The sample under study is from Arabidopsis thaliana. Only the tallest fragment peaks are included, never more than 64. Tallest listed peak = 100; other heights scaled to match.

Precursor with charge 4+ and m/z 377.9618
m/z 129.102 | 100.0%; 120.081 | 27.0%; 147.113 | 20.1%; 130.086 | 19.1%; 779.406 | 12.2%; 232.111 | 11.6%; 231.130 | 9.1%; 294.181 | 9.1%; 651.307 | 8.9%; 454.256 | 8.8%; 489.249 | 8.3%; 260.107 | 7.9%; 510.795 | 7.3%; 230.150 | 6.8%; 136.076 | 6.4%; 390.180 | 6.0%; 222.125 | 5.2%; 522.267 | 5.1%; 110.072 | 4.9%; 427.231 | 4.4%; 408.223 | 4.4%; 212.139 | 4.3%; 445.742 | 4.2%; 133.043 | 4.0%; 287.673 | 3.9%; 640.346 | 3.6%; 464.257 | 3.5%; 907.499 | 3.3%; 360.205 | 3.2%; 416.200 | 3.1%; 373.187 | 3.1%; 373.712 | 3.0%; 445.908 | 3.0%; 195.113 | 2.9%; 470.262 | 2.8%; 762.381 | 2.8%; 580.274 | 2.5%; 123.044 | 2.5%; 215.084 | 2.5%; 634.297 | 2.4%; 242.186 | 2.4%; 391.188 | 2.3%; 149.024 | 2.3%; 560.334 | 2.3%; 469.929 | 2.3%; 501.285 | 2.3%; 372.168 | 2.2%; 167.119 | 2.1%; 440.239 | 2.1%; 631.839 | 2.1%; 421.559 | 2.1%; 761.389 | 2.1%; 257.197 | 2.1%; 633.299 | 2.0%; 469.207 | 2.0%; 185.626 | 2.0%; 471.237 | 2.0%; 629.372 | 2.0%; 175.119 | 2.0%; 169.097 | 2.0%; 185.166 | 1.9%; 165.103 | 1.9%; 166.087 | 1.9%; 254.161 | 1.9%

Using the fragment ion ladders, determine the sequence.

From precursor m/z 377.9618 and charge 4+, the neutral mass comes to 1507.818 Da.

The y series is read from the C-terminus and starts from water plus a proton (19.018):
y1 147.113: +128.095 = K
y2 294.181: +147.068 = F
y3 408.223: +114.042 = N
y4 522.267: +114.044 = N
y5 651.307: +129.040 = E
y6 779.406: +128.099 = K
y7 907.499: +128.093 = K
Gap from the last y ion to MH+: 601.33 = an open gap

The b ladder begins at 1.007 (a proton) and is read from the N-terminus:
b2 230.150: +229.143 = tentatively K + T, order unknown
b3 390.180: +160.030 = C(+57.02)
b4 489.249: +99.069 = V

Given the precursor mass, the b ion at 489.249 and the y ion at 907.499 break bonds that are 113.08 apart: L/I

The steps fix <229.143>C[Carbamidomethyl]VLKKENNFK, where a mass stands for residues that they leave open. Mass does not tell L from I, so L stands for either.

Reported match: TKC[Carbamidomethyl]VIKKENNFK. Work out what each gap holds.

TK weighs 229.143, for the gap of 229.143.
Whole peptide: calculated 1507.818 Da, measured 1507.818.

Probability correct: 99%
Explained peaks: 120.08 -> imm F, 129.10 -> y1-18, 130.09 -> y1-17, 133.04 -> imm C(cam), 147.11 -> y1, 212.14 -> b2-18, 230.15 -> b2, 232.11 -> internal C[Carbamidomethyl]V-28, 242.19 -> internal IK, 257.20 -> internal KK, 260.11 -> internal C[Carbamidomethyl]V, 294.18 -> y2, 372.17 -> b3-18, 373.19 -> internal C[Carbamidomethyl]VI, 390.18 -> b3, 391.19 -> b3 13C, 408.22 -> y3, 427.23 -> y10^3+, 445.74 -> y7-17^2+, 454.26 -> y7^2+, 469.93 -> y11^3+, 470.26 -> y11^3+ 13C, 471.24 -> b4-18, 489.25 -> b4, 501.29 -> internal KC[Carbamidomethyl]VI, 510.80 -> y8^2+, 522.27 -> y4, 560.33 -> y9^2+, 631.84 -> y10-17^2+, 633.30 -> y5-18, 640.35 -> y10^2+, 651.31 -> y5, 761.39 -> y6-18, 762.38 -> y6-17, 779.41 -> y6, 907.50 -> y7